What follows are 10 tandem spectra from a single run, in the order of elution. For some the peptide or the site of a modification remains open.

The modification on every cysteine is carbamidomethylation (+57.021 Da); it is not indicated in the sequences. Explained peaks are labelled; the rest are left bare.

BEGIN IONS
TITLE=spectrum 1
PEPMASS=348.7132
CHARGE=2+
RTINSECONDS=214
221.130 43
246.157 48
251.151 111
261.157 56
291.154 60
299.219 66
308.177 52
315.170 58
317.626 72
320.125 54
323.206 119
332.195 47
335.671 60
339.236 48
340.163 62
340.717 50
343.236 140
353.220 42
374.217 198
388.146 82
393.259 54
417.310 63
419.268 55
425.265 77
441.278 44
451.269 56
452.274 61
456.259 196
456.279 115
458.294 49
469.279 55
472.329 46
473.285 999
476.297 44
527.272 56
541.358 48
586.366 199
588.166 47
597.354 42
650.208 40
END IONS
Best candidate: unknown

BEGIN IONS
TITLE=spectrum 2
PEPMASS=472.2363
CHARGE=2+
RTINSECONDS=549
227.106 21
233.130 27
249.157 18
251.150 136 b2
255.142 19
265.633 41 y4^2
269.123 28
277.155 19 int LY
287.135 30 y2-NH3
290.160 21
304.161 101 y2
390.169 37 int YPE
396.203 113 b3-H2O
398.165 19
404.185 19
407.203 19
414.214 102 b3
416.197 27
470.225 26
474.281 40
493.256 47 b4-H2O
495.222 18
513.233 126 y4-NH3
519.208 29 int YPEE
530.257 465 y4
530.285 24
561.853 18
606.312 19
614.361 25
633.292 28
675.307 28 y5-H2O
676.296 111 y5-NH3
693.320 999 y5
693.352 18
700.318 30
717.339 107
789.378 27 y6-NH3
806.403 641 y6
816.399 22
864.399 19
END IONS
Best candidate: HLYPEER (likely)

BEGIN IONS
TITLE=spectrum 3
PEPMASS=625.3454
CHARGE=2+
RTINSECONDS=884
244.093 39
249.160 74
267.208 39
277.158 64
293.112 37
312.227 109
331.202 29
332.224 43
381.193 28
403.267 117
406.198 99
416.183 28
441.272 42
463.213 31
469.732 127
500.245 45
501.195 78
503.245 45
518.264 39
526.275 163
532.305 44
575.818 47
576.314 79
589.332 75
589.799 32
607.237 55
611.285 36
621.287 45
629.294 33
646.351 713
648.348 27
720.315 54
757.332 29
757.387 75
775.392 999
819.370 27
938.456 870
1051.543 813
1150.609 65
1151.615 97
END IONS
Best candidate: no peptide assigned

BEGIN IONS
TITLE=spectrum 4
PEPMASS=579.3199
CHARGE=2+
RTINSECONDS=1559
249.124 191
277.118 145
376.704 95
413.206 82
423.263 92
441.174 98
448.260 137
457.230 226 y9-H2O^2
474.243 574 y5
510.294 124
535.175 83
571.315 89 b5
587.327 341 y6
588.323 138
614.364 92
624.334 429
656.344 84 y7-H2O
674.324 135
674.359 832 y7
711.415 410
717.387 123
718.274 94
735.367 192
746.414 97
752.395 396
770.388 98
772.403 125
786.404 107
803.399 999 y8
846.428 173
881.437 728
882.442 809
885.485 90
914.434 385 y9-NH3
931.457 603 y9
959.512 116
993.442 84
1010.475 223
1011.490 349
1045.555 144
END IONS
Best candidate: ILQESLGGNAR (very likely)

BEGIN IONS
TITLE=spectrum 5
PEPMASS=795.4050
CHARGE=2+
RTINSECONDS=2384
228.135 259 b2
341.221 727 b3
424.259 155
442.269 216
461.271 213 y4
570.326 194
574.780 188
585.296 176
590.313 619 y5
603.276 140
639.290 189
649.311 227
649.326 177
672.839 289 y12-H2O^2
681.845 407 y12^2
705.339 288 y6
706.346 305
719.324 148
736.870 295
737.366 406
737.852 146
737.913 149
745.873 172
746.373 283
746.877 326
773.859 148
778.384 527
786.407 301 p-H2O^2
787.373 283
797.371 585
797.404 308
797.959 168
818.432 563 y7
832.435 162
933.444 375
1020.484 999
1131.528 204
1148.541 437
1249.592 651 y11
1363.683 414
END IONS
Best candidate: LNLSENTLDELNSK (very likely)

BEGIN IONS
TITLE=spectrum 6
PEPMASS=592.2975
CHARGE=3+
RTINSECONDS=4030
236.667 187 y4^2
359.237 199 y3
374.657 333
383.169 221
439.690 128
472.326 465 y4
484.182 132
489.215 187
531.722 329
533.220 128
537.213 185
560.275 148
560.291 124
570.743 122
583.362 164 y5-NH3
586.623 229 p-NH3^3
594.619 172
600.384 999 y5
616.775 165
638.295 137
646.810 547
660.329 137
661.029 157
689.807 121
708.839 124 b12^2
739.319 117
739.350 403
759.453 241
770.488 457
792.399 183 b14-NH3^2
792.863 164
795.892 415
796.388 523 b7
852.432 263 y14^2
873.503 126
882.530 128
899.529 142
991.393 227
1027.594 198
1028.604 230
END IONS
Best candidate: AQTARHMSYEQIAIR (long shot)

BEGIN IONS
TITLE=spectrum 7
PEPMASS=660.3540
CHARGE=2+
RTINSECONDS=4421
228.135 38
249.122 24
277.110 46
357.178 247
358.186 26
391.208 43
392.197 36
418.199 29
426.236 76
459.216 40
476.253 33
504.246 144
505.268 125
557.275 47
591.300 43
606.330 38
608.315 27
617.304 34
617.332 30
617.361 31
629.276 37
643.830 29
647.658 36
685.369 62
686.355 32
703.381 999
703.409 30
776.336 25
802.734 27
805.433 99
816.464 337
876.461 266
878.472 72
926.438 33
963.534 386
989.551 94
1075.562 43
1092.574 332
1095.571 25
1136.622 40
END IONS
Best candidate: none found

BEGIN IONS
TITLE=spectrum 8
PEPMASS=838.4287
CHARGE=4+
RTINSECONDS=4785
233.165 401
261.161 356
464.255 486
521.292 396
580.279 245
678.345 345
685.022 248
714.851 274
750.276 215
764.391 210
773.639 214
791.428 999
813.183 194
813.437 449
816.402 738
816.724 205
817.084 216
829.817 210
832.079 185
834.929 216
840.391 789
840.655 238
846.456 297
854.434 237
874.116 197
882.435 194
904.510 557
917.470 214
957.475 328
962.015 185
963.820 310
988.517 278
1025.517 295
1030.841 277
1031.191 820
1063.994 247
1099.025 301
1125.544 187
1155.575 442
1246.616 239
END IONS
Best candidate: no confident match

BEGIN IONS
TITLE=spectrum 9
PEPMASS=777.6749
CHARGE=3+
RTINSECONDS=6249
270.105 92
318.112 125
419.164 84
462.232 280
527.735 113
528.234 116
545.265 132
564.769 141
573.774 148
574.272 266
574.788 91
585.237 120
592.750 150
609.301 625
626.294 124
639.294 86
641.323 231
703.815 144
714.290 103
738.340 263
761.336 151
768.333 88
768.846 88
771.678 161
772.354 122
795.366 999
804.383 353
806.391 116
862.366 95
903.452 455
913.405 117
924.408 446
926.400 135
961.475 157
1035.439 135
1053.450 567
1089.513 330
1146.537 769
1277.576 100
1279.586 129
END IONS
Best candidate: none found
Part of the spectrum fits: AFVHWYVGEGMEEGEFSEAR, 3+, precursor 777.34. Ions: y4 (462.23), y5 (609.30), b5 (641.32), y6 (738.34), y7 (795.37), b6 (804.38), b7 (903.45), y8 (924.41), y9 (1053.45), b9 (1089.51), b10 (1146.54), b11 (1277.58)

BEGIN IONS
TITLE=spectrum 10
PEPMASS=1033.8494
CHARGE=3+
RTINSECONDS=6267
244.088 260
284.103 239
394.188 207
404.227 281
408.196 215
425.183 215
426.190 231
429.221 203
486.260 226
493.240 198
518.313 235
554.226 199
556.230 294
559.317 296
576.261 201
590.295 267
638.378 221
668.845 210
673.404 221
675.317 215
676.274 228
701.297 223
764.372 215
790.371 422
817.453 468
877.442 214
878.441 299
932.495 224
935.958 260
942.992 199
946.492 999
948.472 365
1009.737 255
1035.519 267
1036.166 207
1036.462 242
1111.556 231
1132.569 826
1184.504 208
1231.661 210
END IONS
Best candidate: none found

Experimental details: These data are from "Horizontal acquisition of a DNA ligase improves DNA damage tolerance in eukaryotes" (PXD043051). The sample originates from Adineta vaga. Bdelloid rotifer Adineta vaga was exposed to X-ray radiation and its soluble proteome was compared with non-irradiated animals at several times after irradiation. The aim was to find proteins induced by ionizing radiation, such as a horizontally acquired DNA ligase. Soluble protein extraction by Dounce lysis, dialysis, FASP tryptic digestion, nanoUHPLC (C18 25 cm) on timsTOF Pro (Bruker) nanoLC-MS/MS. The sample: material: whole animal soluble protein extract. Protein digestion was performed with trypsin. Acquisition instrument: timsTOF Pro.